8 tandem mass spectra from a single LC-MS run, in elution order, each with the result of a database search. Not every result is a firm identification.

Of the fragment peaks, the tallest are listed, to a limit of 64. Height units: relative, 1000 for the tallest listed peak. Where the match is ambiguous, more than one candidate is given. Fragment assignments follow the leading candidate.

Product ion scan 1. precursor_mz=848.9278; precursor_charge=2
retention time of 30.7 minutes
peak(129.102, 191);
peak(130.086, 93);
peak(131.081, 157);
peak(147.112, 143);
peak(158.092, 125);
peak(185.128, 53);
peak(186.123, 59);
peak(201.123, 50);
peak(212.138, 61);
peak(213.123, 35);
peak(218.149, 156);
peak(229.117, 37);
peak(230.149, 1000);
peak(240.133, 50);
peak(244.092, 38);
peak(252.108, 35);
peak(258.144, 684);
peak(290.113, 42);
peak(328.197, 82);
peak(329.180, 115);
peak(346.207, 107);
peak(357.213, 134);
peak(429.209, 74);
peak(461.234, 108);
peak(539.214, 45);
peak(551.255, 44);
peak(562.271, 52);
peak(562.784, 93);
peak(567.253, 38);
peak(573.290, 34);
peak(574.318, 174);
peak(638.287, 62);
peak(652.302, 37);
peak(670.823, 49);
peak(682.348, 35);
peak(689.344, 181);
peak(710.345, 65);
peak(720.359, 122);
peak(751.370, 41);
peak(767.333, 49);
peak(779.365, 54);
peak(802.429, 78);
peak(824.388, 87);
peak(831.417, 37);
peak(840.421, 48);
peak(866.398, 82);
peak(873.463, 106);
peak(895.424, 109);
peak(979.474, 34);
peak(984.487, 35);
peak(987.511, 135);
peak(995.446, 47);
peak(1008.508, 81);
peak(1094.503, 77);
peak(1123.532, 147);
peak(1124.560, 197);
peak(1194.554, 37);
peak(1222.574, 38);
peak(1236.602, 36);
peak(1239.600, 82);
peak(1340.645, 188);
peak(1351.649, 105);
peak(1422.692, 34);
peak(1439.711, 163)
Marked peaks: 147.112 [y1] | 218.149 [y2] | 346.207 [y3] | 461.234 [y4] | 574.318 [y5] | 689.344 [y6] | 802.429 [y7] | 873.463 [y8] | 987.511 [y9] | 1124.560 [y10] | 562.784 [y10++] | 1239.600 [y11] | 1340.645 [y12] | 670.823 [y12++] | 1439.711 [y13] | 720.359 [y13++] | 258.144 [b2] | 357.213 [b3] | 573.290 [b5] | 710.345 [b6] | 824.388 [b7] | 895.424 [b8] | 1008.508 [b9] | 1123.532 [b10] | 562.271 [b10++] | 1351.649 [b12] | 129.102 [y1-H2O] | 130.086 [y1-NH3] | 201.123 [y2-NH3] | 328.197 [y3-H2O] | 329.180 [y3-NH3] | 1222.574 [y11-NH3] | 1422.692 [y13-NH3] | 240.133 [b2-H2O] | 131.081 [a1] | 230.149 [a2] | 682.348 [a6] | 840.421 [prec-NH3++] | 185.128 [internal AI] | 229.117 [internal ID] | 244.092 [internal DQ] | 252.108 [internal HN]
What it could be:
1) [Carbamidomethyl]-TVVTDHNAIDLDQAK [50%]

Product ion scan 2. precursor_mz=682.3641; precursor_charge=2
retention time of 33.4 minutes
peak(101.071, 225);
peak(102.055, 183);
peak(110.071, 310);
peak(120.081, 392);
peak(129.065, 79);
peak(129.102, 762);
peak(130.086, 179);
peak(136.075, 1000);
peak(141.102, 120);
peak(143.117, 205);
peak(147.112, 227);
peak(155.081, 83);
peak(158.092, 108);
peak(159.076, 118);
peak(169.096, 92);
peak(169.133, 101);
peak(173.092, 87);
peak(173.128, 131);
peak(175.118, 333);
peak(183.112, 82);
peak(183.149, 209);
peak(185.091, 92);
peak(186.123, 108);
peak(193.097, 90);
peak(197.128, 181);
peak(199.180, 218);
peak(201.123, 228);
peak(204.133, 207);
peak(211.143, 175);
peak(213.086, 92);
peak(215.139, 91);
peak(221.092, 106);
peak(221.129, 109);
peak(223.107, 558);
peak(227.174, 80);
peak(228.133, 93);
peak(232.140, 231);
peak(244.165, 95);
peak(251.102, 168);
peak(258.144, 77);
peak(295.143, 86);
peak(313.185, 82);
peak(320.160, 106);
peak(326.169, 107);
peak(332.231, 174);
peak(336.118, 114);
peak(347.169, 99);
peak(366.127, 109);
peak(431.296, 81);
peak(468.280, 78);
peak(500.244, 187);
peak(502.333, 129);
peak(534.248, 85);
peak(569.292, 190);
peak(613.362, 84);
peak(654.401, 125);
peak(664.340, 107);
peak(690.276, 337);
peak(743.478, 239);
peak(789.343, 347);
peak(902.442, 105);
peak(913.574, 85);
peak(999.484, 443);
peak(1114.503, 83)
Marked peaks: 147.112 [y1] | 332.231 [y2] | 431.296 [y3] | 502.333 [y4] | 743.478 [y6] | 913.574 [y8] | 221.092 [b2] | 336.118 [b3] | 129.102 [y1-H2O] | 130.086 [y1-NH3] | 613.362 [y5-NH3] | 193.097 [a2] | 313.185 [internal LQA] | 101.071 [Q immonium] | 136.075 [Y immonium]
What it could be:
1) YGDDGILQAVK[Carbamidomethyl]K [75%]

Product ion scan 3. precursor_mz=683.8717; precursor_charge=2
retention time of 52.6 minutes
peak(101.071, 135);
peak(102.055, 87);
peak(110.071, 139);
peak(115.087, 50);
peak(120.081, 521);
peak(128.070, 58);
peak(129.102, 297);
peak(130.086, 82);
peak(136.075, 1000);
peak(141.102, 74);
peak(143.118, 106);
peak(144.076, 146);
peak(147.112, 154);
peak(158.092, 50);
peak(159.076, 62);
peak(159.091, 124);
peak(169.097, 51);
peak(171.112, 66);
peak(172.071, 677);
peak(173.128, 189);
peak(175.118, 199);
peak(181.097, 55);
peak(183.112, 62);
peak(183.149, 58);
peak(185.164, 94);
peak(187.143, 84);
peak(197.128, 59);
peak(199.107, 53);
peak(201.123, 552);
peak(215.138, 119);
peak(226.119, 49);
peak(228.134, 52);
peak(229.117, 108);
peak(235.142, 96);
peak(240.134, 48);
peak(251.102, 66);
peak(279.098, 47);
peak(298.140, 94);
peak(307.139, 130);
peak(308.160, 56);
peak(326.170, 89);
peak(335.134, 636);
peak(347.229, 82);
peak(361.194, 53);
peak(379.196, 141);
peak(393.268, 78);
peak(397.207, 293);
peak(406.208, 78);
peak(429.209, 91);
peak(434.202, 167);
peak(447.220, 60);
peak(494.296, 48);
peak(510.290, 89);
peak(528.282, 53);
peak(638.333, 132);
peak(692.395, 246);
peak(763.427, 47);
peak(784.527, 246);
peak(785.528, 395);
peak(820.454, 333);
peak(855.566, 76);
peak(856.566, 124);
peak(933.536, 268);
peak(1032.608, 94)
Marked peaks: 147.112 [y1] | 347.229 [y3] | 494.296 [y4] | 692.395 [y6] | 763.427 [y7] | 820.454 [y8] | 933.536 [y9] | 1032.608 [y10] | 172.071 [b2] | 335.134 [b3] | 434.202 [b4] | 129.102 [y1-H2O] | 130.086 [y1-NH3] | 144.076 [a2] | 307.139 [a3] | 406.208 [a4] | 141.102 [internal AP-CO] | 143.118 [internal LG-CO] | 169.097 [internal AP] | 171.112 [internal LG] | 173.128 [internal TV-CO] | 181.097 [internal PT-H2O] | 183.112 [internal TV-H2O] | 199.107 [internal PT] | 201.123 [internal TV] | 226.119 [internal GAP] | 447.220 [internal PTFT] | 120.081 [F immonium] | 136.075 [Y immonium]
What it could be:
1) [Carbamidomethyl]-GGYVLGAPTFTVK [70%]

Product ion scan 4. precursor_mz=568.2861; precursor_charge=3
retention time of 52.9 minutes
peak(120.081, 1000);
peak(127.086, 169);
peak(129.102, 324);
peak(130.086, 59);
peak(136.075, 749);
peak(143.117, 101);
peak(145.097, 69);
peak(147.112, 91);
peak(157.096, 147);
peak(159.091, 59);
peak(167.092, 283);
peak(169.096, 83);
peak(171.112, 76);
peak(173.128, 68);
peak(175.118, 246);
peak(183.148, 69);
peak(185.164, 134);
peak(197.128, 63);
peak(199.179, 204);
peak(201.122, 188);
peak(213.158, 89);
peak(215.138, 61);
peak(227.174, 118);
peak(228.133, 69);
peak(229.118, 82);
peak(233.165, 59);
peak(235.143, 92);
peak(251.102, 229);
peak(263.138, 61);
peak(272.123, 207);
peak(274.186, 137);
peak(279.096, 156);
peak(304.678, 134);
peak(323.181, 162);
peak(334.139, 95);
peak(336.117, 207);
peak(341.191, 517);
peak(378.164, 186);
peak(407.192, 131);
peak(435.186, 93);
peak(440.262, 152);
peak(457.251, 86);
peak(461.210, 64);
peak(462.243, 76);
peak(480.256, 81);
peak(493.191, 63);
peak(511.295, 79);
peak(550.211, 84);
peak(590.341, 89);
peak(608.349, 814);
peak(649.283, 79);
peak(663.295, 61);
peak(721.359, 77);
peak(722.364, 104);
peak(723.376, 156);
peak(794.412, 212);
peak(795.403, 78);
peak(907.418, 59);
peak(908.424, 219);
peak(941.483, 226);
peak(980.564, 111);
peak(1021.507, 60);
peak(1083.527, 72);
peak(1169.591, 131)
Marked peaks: 147.112 [y1] | 341.191 [y2] | 440.262 [y3] | 511.295 [y4] | 608.349 [y5] | 304.678 [y5++] | 723.376 [y6] | 794.412 [y7] | 941.483 [y8] | 1169.591 [y10] | 157.096 [b2] | 272.123 [b3] | 435.186 [b4] | 649.283 [b6] | 130.086 [y1-NH3] | 323.181 [y2-H2O] | 462.243 [y8-H2O++] | 129.102 [a2] | 407.192 [a4] | 143.117 [internal AV-CO] | 169.096 [internal PA] | 171.112 [internal AV] | 201.122 [internal DI-CO] | 229.118 [internal DI] | 235.143 [internal YV-CO] | 251.102 [internal DY-CO] | 263.138 [internal YV] | 279.096 [internal DY] | 334.139 [internal FAD] | 336.117 [internal GDY] | 378.164 [internal DYV] | 493.191 [internal DYVD] | 120.081 [F immonium] | 136.075 [Y immonium]
What it could be:
1) VGDYVDIFADPAVH[Carbamidomethyl]K [90%]

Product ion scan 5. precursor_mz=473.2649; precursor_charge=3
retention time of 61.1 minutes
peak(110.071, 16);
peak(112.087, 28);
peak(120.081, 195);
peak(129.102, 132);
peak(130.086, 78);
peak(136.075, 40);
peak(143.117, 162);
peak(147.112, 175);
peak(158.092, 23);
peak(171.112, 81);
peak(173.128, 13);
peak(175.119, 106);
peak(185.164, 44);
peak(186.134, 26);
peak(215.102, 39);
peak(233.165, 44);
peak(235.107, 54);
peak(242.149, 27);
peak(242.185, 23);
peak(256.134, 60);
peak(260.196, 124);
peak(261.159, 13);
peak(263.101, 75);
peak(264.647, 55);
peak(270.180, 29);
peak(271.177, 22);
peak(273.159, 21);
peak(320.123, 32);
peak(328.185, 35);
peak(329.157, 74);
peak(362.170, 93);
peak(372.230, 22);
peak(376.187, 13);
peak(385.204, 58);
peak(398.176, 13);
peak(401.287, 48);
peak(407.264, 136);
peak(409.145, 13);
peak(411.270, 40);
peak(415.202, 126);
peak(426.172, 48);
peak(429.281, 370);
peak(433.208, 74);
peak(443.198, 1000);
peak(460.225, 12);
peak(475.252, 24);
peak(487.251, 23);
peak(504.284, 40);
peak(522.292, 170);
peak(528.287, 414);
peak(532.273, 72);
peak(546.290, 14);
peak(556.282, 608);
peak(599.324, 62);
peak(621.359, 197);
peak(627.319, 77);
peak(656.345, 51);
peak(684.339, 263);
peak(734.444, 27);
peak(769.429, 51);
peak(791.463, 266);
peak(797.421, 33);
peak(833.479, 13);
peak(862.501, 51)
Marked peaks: 147.112 [y1] | 260.196 [y2] | 407.264 [y3] | 522.292 [y4] | 621.359 [y5] | 734.444 [y6] | 791.463 [y7] | 862.501 [y8] | 329.157 [b2] | 443.198 [b3] | 556.282 [b4] | 627.319 [b5] | 684.339 [b6] | 797.421 [b7] | 129.102 [y1-H2O] | 130.086 [y1-NH3] | 242.185 [y2-H2O] | 504.284 [y4-H2O] | 426.172 [b3-NH3] | 186.134 [a1] | 415.202 [a3] | 528.287 [a4] | 599.324 [a5] | 656.345 [a6] | 769.429 [a7] | 143.117 [internal GL-CO] | 171.112 [internal GL] | 215.102 [internal VD] | 233.165 [internal FL-CO] | 235.107 [internal DF-CO] | 242.149 [internal IAG] | 261.159 [internal FL] | 263.101 [internal DF] | 270.180 [internal GLV] | 328.185 [internal LVD] | 362.170 [internal VDF] | 376.187 [internal DFL] | 385.204 [internal GLVD] | 475.252 [internal LVDF] | 112.087 [R-NH3 immonium] | 120.081 [F immonium]
What it could be:
1) [Carbamidomethyl]-RDNIAGLVDFLK [65%]
2) RD[Carbamidomethyl]NIAGLVDFLK [10%]
These differ only in where the modification sits.

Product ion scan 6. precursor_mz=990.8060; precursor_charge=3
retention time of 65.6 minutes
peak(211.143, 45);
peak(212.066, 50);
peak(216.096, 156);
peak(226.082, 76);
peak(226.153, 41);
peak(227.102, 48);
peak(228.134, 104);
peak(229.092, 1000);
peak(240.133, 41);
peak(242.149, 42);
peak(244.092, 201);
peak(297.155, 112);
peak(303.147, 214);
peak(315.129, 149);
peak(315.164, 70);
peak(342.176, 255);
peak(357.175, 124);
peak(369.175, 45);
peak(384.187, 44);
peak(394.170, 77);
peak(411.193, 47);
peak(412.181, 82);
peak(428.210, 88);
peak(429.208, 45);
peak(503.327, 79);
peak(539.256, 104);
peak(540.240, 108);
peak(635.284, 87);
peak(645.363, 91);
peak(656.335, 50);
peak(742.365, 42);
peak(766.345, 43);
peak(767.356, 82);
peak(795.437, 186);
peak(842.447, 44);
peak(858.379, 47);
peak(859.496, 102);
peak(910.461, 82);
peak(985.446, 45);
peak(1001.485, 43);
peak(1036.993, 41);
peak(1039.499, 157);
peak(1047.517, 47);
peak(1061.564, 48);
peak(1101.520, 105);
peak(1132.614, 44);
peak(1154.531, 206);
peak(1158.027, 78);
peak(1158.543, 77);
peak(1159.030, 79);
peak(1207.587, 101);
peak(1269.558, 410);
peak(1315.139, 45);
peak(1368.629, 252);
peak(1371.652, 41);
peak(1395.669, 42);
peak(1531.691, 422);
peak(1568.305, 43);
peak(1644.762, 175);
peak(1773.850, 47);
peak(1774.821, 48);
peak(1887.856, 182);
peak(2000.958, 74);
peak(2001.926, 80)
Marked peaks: 503.327 [y4] | 795.437 [y6] | 910.461 [y7] | 1039.499 [y8] | 1154.531 [y9] | 1269.558 [y10] | 635.284 [y10++] | 1368.629 [y11] | 1531.691 [y12] | 766.345 [y12++] | 1644.762 [y13] | 1887.856 [y15] | 2000.958 [y16] | 1158.027 [y19++] | 1207.587 [y20++] | 1371.652 [y23++] | 229.092 [b2] | 342.176 [b3] | 429.208 [b4] | 656.335 [b6] | 212.066 [b2-NH3] | 411.193 [b4-H2O] | 412.181 [b4-NH3] | 539.256 [b5-H2O] | 540.240 [b5-NH3] | 216.096 [internal SQ] | 226.082 [internal NE-H2O] | 228.134 [internal NL] | 244.092 [internal NE] | 297.155 [internal NLS-H2O] | 315.129 [internal NEA] | 315.164 [internal NLS] | 357.175 [internal LNE] | 428.210 [internal NEAL]
What it could be:
1) [Carbamidomethyl]-GNLSQVNEALNELYVDDEDYESLRK [70%]

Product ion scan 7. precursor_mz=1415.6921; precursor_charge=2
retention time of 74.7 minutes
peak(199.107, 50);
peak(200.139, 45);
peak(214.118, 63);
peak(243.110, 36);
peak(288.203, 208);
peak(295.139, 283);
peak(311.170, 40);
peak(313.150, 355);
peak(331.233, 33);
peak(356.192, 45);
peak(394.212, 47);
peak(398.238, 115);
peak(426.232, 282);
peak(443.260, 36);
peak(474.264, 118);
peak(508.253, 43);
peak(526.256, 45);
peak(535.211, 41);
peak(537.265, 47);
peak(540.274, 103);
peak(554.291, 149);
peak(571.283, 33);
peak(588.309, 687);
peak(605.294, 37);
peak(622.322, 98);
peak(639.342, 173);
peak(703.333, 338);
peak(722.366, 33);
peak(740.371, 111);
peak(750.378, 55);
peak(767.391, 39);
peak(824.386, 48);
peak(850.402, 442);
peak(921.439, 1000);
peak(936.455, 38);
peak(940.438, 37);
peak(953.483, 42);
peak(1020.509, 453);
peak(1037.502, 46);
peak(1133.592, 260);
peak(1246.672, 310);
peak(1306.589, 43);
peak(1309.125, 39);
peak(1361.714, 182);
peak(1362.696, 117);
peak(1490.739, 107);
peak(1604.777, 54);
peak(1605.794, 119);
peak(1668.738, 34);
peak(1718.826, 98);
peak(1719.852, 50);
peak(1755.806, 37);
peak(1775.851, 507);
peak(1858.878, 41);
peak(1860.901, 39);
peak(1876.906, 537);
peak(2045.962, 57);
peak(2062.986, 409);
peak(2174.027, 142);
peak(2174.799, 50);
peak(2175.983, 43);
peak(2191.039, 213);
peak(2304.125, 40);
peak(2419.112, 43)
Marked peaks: 288.203 [y2] | 474.264 [y4] | 588.309 [y5] | 703.333 [y6] | 850.402 [y7] | 921.439 [y8] | 1020.509 [y9] | 1133.592 [y10] | 1246.672 [y11] | 1361.714 [y12] | 1490.739 [y13] | 1604.777 [y14] | 1718.826 [y15] | 1775.851 [y16] | 1876.906 [y17] | 2062.986 [y18] | 2191.039 [y19] | 2304.125 [y20] | 214.118 [b2] | 311.170 [b3] | 526.256 [b5] | 639.342 [b6] | 767.391 [b7] | 953.483 [b8] | 571.283 [y5-NH3] | 1858.878 [y17-H2O] | 2045.962 [y18-NH3] | 2174.027 [y19-NH3] | 394.212 [b4-H2O] | 508.253 [b5-H2O] | 622.322 [b6-NH3] | 750.378 [b7-NH3] | 936.455 [b8-NH3] | 1037.502 [b9-NH3] | 199.107 [internal PT] | 295.139 [internal NPT-H2O] | 313.150 [internal NPT] | 356.192 [internal NIQ] | 426.232 [internal PTNI] | 554.291 [internal PTNIQ] | 740.371 [internal PTNIQW] | 1605.794 [y14 isotope]
What it could be:
1) VNPTNIQWTGNNEDLLVAFDNGEIR at M+1 [99%]

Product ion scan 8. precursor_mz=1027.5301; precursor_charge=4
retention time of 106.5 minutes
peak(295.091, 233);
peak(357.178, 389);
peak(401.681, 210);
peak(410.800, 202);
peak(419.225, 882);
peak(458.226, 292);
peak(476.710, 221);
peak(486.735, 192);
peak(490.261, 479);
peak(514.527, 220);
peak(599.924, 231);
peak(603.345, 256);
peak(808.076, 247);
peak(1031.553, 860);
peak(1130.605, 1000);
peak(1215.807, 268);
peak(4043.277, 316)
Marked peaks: 419.225 [y4] | 490.261 [y5] | 603.345 [y6] | 1031.553 [y10] | 1130.605 [y11] | 357.178 [b3] | 458.226 [b4]
What it could be:
1) DLQTSESAFVQVLENTPLPTSTANFATLVQNSVLASQGK at M+1 [60%]

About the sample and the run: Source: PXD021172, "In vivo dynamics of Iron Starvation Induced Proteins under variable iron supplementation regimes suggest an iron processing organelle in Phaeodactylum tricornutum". This sample is of Phaeodactylum tricornutum origin. Recorded for this sample: material: cells. Proteins were subjected to digestion with trypsin. MS used: Q Exactive Plus.